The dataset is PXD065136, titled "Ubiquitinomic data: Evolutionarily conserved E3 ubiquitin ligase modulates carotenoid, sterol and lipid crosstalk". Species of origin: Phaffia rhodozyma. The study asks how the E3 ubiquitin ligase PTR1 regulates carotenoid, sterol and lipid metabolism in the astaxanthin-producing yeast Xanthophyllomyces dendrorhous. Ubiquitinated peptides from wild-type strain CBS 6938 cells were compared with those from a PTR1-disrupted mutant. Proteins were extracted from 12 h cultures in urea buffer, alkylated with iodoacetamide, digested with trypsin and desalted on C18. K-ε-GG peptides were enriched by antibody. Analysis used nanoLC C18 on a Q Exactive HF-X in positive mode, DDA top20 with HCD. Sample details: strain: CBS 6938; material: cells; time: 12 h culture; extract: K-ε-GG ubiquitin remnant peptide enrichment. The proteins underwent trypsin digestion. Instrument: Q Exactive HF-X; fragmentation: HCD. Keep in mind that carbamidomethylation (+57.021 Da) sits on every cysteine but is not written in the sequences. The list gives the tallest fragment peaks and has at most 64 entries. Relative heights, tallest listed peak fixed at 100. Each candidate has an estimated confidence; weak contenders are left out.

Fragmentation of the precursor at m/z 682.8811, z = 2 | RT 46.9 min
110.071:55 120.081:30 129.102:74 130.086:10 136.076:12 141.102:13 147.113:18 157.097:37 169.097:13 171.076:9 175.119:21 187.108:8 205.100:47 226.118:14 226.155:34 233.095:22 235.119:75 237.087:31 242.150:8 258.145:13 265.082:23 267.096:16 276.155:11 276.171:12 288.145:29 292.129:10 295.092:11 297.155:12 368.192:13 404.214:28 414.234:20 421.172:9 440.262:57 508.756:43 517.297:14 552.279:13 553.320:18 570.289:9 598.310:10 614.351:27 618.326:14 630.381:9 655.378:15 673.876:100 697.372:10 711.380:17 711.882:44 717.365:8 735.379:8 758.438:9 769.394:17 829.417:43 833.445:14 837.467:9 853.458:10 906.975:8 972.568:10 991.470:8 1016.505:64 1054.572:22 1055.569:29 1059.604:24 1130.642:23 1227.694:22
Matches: {"HPASTIQILGAEK": 0.99}
Formula: C60H101N17O19 | Monoisotopic mass: 1363.7460 Da | Error: +1.2 ppm | Matched intensity: 40% | Protein's organism: Phaffia rhodozyma | Observed mass: 1363.748 Da | Stretches of unproven order: T5-I6, G10-A11
Labelled peaks:
mz,ion
673.876,precursor-H2O++
235.119,b2
129.102,y1-H2O
110.071,imm. H
288.145,b3-H2O
404.214,y4
614.351,y12++
1059.604,y10
1130.642,y11
1227.694,y12
147.113,y1
517.297,y5
258.145,y2-H2O
368.192,b7++
276.155,y2
972.568,y9
130.086,y1-NH3
758.438,y7
630.381,y6
717.365,b7-H2O
242.150,internal-LGA
735.379,b7